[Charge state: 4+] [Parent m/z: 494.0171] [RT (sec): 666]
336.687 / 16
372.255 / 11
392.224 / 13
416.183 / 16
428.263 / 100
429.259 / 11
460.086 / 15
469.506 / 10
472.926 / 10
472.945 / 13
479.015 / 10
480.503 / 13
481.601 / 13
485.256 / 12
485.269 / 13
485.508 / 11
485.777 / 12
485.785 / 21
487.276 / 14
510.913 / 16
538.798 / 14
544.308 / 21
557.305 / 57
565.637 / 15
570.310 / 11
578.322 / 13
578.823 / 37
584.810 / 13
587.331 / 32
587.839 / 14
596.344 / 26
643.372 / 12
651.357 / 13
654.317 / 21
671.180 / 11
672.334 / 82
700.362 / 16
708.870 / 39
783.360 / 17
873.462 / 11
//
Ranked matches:
#1 DKGDKKTITVSQDEGVRP 90%
Molecular formula: C82H141N25O31
Calculated monoisotopic mass: 1972.0225 Da
Error: +8.5 ppm
Bonds covered: 6 of 17
Measured neutral mass: 1972.039 Da
Ion assignments:
* 428.263 = y4
* 557.305 = y5 +E
* 672.334 = y6 +D
* 416.183 = b4
* 336.687 = b6^2 +KK
* 587.331 = b11^2
* 651.357 = b12^2 +Q
* 708.870 = b13^2 +D
* 654.317 = y6-H2O
* 783.360 = y7-NH3
* 485.269 = b9-H2O^2
* 578.322 = b11-H2O^2
* 578.823 = b11-NH3^2
* 700.362 = b13-NH3^2

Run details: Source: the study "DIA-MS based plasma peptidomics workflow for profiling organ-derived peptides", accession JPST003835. The sample originates from Mus musculus. Sample conditions: material: liver; extract: endogenous peptide extract. Peptides analyzed as is, no protease digest. MS used: timsTOF HT.